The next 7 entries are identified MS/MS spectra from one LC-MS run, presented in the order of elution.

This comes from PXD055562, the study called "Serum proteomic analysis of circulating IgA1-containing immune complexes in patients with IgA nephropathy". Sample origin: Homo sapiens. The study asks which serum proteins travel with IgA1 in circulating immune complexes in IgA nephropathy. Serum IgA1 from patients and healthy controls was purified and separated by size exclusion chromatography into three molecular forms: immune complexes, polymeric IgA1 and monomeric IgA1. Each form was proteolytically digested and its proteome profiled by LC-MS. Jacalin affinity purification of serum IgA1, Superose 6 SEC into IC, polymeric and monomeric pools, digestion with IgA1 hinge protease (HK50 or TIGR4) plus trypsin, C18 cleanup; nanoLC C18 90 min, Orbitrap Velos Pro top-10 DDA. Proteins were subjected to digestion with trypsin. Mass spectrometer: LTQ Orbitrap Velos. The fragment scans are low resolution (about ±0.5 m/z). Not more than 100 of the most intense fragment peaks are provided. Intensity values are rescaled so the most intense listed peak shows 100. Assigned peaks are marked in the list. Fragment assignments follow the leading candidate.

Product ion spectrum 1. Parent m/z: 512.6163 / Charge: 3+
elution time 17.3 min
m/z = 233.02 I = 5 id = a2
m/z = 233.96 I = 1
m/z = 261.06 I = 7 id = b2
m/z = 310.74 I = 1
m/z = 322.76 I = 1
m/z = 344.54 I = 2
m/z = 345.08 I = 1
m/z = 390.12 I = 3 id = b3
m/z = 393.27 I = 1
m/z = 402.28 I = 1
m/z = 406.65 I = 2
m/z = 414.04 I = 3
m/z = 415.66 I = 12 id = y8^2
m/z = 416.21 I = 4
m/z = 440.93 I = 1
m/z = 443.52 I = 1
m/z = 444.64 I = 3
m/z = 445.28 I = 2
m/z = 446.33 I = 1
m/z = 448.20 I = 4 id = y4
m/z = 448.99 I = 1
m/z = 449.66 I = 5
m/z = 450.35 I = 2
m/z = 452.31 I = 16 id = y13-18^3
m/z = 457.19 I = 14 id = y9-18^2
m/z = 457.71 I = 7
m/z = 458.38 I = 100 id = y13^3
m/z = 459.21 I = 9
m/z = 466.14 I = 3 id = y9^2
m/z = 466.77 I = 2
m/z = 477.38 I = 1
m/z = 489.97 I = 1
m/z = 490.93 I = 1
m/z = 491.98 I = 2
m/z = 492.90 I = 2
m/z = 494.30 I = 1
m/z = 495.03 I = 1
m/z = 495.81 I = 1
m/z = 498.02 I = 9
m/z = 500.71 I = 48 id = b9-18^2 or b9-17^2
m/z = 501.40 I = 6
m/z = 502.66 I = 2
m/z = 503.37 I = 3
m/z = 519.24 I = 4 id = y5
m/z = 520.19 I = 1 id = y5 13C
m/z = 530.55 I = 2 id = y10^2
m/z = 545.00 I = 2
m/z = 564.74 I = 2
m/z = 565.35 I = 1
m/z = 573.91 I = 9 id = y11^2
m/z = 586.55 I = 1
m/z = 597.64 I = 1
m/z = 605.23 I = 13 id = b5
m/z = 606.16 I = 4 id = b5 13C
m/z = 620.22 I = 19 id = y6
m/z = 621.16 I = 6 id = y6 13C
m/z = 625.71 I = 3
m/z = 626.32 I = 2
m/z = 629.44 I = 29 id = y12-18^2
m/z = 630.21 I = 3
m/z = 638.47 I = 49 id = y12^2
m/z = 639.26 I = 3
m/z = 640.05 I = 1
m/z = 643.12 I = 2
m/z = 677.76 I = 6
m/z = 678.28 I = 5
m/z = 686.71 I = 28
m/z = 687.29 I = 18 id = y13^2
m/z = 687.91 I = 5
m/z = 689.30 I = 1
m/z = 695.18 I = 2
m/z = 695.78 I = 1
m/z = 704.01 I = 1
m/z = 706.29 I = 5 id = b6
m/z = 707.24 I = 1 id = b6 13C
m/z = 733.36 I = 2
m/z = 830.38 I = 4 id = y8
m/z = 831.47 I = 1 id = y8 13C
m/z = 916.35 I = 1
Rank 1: YPESKTPLTATLSK (near certain)
Elemental formula: C69H114N16O23; Error: +1.8 ppm; Cleavages seen: 9 of 13

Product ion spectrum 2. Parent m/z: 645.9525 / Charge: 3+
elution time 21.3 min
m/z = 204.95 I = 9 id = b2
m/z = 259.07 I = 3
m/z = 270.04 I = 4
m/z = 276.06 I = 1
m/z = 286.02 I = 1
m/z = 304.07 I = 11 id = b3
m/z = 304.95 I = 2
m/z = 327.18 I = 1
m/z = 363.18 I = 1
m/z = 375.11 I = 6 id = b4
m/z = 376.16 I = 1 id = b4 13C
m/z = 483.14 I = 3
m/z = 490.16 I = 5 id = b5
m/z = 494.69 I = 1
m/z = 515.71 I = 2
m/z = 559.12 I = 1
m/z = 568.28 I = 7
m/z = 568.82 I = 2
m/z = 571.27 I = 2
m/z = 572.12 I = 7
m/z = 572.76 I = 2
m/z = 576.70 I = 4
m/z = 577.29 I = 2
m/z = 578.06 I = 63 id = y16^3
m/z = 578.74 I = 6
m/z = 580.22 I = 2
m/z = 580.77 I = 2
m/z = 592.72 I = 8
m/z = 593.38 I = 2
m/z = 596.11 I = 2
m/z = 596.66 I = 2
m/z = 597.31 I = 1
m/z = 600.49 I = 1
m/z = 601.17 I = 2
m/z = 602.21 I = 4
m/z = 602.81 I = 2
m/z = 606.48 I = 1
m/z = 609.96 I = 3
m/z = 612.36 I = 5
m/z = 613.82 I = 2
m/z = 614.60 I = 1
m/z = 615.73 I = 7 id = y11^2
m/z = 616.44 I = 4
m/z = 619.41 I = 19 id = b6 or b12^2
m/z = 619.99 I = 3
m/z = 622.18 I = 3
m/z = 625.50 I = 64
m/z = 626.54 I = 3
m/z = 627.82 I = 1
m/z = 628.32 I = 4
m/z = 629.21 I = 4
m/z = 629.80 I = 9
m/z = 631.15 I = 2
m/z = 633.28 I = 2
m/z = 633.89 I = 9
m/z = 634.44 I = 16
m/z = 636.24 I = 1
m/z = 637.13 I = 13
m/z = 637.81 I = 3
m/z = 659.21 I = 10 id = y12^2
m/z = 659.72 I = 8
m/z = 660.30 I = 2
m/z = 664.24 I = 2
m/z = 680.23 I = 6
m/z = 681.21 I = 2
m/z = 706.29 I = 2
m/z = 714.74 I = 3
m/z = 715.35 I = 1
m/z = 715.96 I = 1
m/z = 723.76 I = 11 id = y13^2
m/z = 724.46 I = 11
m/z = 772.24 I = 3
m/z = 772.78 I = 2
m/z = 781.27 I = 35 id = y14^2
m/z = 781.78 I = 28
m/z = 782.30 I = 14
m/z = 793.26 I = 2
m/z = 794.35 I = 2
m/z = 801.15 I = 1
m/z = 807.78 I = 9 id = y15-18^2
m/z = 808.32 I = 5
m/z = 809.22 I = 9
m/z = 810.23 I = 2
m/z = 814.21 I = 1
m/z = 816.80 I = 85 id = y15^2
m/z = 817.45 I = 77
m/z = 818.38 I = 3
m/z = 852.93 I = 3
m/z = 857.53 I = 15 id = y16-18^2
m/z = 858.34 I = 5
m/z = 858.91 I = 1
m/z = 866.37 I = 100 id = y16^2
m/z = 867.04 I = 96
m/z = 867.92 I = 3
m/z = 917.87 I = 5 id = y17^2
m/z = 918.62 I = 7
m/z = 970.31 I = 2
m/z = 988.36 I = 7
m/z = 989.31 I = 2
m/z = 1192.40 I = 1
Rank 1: TCVADESAENCDKSLHTL (near certain)
Elemental formula: C77H126N22O32S2; Error: +0.4 ppm; Cleavages seen: 7 of 17

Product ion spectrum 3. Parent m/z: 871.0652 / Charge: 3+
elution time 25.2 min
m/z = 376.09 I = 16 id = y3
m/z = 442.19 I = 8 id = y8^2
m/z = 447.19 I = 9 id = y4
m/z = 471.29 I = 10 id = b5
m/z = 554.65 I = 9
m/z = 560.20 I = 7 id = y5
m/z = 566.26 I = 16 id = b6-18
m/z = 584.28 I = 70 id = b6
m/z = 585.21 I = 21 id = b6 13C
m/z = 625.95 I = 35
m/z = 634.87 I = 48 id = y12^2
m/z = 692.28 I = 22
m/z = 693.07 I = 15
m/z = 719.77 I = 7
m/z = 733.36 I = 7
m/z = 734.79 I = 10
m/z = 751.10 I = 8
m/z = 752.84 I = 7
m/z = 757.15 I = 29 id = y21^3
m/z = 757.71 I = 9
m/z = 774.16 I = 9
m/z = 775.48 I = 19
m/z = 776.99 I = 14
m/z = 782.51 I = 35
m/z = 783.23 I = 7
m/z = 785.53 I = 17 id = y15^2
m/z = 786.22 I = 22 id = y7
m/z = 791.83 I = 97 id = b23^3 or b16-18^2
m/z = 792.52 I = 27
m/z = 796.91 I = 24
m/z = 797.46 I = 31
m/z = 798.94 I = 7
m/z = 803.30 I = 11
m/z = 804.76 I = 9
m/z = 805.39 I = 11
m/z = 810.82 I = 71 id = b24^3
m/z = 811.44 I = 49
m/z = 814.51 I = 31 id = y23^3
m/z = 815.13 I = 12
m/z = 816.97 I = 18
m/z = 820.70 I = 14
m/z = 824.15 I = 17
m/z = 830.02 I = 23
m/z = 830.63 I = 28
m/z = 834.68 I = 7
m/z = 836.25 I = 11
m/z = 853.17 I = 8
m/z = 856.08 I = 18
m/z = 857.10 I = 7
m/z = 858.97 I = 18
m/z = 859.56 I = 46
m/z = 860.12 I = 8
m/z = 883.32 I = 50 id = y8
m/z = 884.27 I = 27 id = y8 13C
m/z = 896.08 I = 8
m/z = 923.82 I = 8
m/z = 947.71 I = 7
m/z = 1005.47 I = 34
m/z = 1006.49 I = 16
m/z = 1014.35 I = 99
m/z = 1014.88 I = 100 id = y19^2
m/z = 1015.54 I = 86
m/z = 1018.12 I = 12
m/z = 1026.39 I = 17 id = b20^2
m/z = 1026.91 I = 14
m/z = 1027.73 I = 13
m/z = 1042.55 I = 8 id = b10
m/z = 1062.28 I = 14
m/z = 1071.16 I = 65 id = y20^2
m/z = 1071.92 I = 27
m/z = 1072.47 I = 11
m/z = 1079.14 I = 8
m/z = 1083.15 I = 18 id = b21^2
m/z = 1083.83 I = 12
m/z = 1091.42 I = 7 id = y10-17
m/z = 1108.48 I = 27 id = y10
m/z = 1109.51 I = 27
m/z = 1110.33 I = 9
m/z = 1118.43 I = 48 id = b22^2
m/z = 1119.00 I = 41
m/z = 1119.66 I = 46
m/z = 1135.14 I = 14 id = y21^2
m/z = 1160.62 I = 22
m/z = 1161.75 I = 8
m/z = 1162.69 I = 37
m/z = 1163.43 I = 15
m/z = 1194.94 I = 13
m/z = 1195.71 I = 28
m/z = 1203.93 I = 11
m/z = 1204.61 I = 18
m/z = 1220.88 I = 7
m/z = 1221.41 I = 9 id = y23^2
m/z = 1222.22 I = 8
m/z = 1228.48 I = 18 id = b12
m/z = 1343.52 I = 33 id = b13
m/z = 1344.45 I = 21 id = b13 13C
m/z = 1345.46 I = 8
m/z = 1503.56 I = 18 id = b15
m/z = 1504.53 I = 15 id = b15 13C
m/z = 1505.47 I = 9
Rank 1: AVGDKLPECEADDGCPKPPEIAHGY (near certain)
Elemental formula: C112H171N29O39S2; Error: +0.3 ppm; Cleavages seen: 14 of 24

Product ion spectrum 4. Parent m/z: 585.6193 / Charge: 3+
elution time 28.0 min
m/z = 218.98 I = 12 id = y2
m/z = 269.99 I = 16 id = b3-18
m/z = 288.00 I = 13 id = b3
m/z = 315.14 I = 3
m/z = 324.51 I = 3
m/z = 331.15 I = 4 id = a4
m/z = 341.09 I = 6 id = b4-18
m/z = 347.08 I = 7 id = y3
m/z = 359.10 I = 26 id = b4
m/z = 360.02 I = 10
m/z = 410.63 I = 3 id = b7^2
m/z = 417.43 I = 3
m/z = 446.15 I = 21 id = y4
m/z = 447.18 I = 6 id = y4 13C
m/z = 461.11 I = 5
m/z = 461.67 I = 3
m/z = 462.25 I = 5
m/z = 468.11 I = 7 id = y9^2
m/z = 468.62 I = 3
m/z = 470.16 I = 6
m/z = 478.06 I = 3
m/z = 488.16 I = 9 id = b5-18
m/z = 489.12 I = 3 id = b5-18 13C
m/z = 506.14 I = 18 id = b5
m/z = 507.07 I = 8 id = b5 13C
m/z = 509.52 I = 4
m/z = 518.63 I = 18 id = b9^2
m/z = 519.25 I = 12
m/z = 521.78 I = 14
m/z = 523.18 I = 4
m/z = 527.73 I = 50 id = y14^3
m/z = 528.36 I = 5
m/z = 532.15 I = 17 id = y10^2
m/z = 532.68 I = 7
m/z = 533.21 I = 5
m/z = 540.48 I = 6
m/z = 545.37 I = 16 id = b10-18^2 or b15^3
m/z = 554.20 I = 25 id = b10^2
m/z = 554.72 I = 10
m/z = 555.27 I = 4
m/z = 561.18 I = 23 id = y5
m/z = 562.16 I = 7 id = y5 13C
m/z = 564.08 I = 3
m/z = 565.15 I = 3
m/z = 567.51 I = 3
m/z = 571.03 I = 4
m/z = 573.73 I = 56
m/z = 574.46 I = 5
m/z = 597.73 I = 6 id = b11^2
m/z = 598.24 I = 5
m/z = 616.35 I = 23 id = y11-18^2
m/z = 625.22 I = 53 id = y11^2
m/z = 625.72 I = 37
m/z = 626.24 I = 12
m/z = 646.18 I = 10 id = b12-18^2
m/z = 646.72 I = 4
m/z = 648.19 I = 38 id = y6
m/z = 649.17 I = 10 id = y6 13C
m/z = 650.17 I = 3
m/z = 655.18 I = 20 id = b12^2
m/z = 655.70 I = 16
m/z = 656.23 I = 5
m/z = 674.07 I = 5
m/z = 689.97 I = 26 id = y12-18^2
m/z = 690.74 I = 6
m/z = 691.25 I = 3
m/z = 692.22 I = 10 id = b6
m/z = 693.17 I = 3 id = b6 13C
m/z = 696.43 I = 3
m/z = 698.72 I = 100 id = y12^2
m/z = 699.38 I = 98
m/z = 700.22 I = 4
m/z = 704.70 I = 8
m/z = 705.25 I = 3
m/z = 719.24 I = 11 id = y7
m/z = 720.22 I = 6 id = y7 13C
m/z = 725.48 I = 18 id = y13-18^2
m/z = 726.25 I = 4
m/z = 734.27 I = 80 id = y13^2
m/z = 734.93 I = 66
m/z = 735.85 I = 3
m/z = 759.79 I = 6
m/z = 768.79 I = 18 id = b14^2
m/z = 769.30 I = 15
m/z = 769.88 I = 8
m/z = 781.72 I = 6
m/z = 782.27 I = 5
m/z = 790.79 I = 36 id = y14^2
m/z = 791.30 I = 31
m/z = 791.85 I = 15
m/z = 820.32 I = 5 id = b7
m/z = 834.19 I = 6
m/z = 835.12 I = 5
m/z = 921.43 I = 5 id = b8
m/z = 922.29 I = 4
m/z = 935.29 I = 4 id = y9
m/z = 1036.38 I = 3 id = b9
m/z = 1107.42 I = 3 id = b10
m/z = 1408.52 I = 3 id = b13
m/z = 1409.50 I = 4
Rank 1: SSLAFWKTDASDVKPC (near certain)
Elemental formula: C78H119N19O25S; Error: +0.9 ppm; Cleavages seen: 13 of 15

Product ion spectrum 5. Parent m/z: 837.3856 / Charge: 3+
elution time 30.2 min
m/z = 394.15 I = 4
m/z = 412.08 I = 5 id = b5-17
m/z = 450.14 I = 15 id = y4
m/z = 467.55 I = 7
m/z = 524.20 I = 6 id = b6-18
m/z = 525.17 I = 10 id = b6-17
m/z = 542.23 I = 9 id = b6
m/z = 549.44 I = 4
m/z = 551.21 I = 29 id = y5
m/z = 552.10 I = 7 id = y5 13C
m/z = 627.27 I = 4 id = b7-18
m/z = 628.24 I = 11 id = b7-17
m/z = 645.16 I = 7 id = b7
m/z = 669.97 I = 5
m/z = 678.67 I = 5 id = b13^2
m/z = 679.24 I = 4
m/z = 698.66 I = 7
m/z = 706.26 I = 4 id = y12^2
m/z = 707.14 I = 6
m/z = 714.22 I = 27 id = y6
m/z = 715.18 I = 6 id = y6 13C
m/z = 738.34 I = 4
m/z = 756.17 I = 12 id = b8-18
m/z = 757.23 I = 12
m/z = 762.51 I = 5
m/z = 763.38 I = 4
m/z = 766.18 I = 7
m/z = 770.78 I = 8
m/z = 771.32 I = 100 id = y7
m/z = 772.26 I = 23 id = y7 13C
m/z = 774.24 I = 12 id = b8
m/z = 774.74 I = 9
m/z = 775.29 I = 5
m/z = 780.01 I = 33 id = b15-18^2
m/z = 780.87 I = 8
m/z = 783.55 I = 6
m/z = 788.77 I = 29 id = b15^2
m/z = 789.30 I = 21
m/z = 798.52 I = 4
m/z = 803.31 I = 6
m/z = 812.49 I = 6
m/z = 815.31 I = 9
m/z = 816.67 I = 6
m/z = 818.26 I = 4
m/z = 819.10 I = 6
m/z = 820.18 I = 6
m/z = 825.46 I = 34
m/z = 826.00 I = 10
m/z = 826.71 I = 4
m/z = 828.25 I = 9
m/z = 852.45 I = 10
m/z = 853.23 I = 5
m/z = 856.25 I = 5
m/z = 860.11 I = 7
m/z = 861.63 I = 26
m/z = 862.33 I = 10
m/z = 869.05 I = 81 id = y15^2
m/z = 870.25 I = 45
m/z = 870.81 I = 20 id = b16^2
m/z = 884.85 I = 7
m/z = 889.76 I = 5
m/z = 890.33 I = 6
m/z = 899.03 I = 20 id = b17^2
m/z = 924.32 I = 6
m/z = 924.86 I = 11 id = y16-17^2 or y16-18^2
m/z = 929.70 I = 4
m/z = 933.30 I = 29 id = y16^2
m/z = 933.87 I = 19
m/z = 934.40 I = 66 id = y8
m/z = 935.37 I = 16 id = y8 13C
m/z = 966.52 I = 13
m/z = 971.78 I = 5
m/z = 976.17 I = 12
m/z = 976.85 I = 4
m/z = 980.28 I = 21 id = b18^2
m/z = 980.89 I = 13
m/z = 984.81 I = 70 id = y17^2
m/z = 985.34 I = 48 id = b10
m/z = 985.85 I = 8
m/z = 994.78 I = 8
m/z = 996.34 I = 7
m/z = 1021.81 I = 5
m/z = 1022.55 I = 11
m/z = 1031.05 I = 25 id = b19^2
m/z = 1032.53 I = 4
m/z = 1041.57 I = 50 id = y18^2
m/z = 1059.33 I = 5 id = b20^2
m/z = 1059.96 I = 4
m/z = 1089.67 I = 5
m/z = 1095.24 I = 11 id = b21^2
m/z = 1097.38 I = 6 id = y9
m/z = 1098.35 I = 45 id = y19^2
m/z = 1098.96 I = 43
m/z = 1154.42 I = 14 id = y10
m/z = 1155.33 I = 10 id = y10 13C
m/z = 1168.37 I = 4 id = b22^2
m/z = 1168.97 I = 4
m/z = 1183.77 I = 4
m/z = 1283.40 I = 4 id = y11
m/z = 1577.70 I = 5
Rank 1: GSGLNLCEPNNKEGYYGYTGAFR (near certain)
Elemental formula: C110H160N30O36S; Error: +0.7 ppm; Cleavages seen: 18 of 22

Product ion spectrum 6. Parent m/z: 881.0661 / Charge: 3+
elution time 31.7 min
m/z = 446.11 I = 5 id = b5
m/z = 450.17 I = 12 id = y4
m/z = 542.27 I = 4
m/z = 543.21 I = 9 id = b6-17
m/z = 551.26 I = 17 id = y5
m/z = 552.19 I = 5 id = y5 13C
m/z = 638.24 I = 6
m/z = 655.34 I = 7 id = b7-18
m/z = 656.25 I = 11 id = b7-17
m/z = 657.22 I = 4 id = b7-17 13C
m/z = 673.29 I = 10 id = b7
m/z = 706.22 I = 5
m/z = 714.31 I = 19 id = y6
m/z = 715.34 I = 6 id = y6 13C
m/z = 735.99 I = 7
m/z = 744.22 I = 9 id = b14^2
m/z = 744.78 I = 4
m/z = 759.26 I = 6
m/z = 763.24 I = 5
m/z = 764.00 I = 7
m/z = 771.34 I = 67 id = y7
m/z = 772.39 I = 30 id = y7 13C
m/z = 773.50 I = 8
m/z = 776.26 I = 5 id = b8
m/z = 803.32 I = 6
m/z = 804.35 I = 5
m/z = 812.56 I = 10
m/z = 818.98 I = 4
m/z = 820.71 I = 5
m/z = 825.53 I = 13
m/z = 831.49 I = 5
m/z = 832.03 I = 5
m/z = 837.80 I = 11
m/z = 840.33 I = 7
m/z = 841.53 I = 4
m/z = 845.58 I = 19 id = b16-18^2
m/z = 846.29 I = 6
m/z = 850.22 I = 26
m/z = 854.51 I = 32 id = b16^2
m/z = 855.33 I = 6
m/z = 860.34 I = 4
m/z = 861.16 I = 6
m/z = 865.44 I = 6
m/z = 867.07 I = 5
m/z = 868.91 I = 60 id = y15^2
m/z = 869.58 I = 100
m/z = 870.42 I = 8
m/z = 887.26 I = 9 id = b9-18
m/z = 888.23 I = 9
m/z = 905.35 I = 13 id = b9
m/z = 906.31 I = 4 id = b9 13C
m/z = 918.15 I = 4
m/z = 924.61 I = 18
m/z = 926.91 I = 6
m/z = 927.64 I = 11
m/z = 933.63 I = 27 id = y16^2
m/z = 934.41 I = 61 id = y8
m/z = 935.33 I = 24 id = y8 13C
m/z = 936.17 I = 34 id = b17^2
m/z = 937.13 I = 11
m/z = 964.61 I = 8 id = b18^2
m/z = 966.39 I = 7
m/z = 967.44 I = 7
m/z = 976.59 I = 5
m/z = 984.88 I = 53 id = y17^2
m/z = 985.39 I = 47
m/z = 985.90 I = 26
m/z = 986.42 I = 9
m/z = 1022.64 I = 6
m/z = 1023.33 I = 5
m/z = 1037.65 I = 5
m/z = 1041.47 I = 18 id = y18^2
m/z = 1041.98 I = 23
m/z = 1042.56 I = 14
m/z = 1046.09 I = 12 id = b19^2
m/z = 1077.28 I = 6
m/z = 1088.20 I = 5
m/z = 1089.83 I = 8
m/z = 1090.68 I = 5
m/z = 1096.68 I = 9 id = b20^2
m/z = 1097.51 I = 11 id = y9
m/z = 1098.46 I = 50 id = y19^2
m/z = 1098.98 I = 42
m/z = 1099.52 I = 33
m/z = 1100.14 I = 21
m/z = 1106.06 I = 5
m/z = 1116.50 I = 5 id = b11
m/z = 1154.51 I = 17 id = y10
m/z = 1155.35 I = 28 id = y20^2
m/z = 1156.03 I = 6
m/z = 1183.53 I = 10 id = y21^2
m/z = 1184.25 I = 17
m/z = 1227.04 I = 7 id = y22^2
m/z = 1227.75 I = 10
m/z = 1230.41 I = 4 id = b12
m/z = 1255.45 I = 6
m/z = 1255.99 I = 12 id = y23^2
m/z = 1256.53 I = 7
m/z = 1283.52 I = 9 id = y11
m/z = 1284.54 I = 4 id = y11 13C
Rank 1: MGSGLNLCEPNNKEGYYGYTGAFR (near certain)
Elemental formula: C115H169N31O37S2; Error: +1.0 ppm; Cleavages seen: 19 of 23

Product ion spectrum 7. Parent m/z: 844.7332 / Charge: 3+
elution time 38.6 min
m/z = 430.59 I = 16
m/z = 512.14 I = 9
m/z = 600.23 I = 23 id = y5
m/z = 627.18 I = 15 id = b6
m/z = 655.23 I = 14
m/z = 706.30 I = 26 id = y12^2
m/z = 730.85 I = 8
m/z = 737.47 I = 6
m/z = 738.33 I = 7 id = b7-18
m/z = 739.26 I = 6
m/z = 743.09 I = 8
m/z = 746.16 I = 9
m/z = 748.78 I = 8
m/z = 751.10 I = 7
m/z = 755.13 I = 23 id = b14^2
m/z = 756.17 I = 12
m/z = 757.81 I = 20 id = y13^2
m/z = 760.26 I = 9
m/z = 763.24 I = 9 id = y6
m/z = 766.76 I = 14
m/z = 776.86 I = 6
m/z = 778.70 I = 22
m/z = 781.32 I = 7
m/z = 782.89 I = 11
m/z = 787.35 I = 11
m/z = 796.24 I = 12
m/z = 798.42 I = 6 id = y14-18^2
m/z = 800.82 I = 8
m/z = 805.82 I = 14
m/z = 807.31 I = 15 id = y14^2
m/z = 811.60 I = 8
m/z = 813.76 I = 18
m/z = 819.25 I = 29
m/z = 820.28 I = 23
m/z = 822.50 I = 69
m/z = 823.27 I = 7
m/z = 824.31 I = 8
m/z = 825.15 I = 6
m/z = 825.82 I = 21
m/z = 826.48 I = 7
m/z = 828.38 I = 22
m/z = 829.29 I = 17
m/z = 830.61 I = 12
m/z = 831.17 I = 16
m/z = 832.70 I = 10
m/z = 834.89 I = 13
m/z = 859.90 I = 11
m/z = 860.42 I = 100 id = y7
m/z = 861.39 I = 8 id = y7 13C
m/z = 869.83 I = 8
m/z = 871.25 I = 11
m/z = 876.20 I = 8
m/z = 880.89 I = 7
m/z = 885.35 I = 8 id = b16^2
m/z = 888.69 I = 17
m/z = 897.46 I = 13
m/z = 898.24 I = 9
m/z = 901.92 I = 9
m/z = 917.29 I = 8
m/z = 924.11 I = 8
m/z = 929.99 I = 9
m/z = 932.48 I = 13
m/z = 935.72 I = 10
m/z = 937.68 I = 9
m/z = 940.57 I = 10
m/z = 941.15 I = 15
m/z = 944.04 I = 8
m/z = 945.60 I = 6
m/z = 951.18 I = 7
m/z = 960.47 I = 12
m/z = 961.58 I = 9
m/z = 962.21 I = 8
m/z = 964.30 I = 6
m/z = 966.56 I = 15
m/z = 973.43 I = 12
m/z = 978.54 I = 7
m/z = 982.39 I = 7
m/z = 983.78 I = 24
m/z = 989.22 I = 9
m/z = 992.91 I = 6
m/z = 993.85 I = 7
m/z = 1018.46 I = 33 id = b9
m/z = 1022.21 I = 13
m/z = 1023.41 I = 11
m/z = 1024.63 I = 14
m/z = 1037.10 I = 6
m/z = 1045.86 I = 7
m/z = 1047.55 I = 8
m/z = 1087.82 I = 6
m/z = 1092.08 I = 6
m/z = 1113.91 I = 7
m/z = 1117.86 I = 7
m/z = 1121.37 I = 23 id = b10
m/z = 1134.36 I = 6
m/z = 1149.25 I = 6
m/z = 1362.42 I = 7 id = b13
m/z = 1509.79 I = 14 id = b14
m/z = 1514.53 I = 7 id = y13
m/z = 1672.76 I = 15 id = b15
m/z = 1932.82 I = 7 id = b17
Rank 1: QEGQALEYVCPSGFYPYPVQTR (near certain)
Elemental formula: C115H166N28O35S; Error: -0.5 ppm; Cleavages seen: 9 of 21